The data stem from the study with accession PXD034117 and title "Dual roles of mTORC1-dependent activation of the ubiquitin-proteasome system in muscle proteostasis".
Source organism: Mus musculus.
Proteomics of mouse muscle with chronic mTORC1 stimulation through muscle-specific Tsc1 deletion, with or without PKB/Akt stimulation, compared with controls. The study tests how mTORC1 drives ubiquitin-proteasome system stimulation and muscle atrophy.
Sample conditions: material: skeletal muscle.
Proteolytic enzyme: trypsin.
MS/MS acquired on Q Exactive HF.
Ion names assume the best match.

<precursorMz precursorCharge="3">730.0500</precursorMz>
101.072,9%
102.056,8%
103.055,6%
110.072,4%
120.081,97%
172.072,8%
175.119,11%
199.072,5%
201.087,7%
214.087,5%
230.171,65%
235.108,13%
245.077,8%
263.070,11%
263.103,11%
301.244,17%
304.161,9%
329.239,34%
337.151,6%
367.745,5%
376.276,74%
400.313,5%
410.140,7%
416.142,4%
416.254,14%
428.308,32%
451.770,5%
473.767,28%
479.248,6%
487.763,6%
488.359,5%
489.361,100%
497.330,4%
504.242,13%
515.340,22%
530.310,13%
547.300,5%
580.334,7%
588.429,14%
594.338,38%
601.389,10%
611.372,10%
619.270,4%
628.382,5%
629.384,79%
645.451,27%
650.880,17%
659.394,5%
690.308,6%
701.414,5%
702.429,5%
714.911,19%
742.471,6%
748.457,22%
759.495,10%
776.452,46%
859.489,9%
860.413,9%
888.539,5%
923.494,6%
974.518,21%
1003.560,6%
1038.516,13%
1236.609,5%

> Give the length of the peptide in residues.
15 residues in total.

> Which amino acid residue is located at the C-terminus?
Residue: lysine (K).

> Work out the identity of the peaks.
| m/z | ion |
|---|---|
| 376.276 | y1 +K[+229.1629] |
| 489.361 | y2 +L |
| 588.429 | y3 +V |
| 645.451 | y4 +G |
| 759.495 | y5 +N |
| 888.539 | y6 +E |
| 1003.560 | y7 +D |
| 329.239 | b1 +[+229.1629]-V |
| 428.308 | b2 +V |
| 515.340 | b3 +S |
| 629.384 | b4 +N |
| 776.452 | b5 +F |
| 923.494 | b6 +M[+15.9949] |
| 1038.516 | b7 +D |
| 742.471 | y5-17 |
| 497.330 | b3-18 |
| 611.372 | b4-18 |
| 859.489 | b6-64 |
| 974.518 | b7-64 |
| 1236.609 | b9-64 |
| 301.244 | a1 |
| 400.313 | a2 |
| 601.389 | a4 |
| 748.457 | a5 |
| 172.072 | internal-NG |
| 235.108 | internal-DF-28 |
| 245.077 | internal-DE |
| 263.070 | internal-M[+15.9949]D |
| 263.103 | internal-DF |
| 410.140 | internal-FM[+15.9949]D |
| 416.142 | internal-DENG |
| 102.056 | Imm-E |
| 120.081 | Imm-F |
| 230.171 | whole tag |

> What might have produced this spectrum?
* [+229.1629]-VVSNFM[+15.9949]DFDENGVLK[+229.1629], 99%

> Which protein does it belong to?
Cytosolic 5'-nucleotidase 3A (Nt5c3a, Q9D020), residues 221 to 235.

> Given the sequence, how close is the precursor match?
Theory gives m/z 730.0502; the error is then -0.3 ppm.